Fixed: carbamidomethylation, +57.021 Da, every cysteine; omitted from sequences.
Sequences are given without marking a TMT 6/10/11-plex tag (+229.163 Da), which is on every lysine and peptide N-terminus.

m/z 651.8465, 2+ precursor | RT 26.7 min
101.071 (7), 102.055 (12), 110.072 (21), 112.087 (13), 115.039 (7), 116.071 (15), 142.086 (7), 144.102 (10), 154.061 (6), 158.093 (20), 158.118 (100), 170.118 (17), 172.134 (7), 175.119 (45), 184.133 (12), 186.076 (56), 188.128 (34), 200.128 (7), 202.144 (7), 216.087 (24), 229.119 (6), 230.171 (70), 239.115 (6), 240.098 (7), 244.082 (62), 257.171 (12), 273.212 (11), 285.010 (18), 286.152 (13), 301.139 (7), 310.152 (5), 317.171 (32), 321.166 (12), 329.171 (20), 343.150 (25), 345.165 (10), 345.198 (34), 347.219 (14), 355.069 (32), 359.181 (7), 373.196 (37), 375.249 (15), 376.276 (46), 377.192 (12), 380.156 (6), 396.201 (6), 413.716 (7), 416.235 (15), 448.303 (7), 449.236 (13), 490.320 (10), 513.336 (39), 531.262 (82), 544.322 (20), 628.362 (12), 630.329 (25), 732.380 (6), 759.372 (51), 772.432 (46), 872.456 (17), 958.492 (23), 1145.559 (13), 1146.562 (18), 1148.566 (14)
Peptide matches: {"N[+0.9840]ADVELQQR": "confident, 99%"}
Mods: deamidation on N1; Chemical formula: C51[13C]4H92N15[15N]O20; Theoretical neutral mass: 1301.6778 Da; Precursor mass error: +0.5 ppm; Share of listed intensity explained: 36%; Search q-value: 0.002; Neutral mass: 1301.678 Da; Order taken from the database: none
Peak assignments: 175.119 (y1), 544.322 (y4), 772.432 (y6), 958.492 (y8), 345.198 (b1), 416.235 (b2), 531.262 (b3), 630.329 (b4), 759.372 (b5), 872.456 (b6), 158.093 (y1-NH3), 286.152 (y2-NH3), 101.071 (Imm-Q), 102.055 (Imm-E), 112.087 (Imm-R-NH3), 230.171 (cleaved tag)

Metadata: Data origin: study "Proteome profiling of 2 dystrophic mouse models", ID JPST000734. The origin of the sample is Mus musculus. Experimental condition: strain: C57BL/6 background; material: tibialis anterior muscle; health: mixed: healthy and Duchenne muscular dystrophy models; multiplexed genotypes: wild type, mdx, mdx52 (3 mice each); fraction: IEF fraction 11. Proteolytic enzyme: trypsin. Spectra were acquired by HCD fragmentation; the instrument was Q Exactive.